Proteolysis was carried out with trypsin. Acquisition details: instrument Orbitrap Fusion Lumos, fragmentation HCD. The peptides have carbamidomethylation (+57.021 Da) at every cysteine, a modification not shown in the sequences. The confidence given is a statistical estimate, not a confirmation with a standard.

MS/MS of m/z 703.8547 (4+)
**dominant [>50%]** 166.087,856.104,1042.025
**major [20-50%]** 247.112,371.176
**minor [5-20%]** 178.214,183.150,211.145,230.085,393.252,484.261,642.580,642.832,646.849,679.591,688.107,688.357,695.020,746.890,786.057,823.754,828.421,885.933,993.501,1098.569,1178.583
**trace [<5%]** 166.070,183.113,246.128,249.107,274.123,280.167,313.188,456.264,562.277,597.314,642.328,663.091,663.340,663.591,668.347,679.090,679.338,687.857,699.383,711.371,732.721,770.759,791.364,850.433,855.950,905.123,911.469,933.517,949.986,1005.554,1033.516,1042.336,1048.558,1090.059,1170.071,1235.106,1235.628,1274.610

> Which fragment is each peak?
183.113 b2-CH4SO; 183.150 int(PI-CO); 211.145 int(PI); 246.128 int(IC-CO); 247.112 b2; 274.123 int(IC); 280.167 b3-CH4SO; 313.188 int(PSK); 371.176 int(PIC); 393.252 b4-CH4SO; 484.261 int(PICL); 562.277 y5; 597.314 y11^2; 642.328 y23^4; 642.580 y23^4 isotope; 642.832 y23^4 2nd isotope; 646.849 y12^2; 668.347 int(PICLPS); 679.090 y24^4; 679.338 y24^4 isotope; 679.591 y24^4 2nd isotope; 687.857 p-CH4SO^4; 688.107 p-CH4SO^4 isotope; 688.357 p-CH4SO^4 2nd isotope; 695.020 y19^3; 711.371 y13^2; 732.721 y20^3; 746.890 y14^2; 786.057 y21^3; 823.754 y22^3; 828.421 y15^2; 856.104 y23^3; 885.933 y16^2; 905.123 y24^3; 949.986 y17^2; 993.501 y18^2; 1033.516 y19-NH3^2; 1042.025 y19^2; 1090.059 y20-NH3^2; 1098.569 y20^2; 1170.071 y21-NH3^2; 1178.583 y21^2

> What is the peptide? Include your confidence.
VM[+15.9949]PICLPSKDYAEVGRVGYVSGWGR
Conf.: near certain, 99%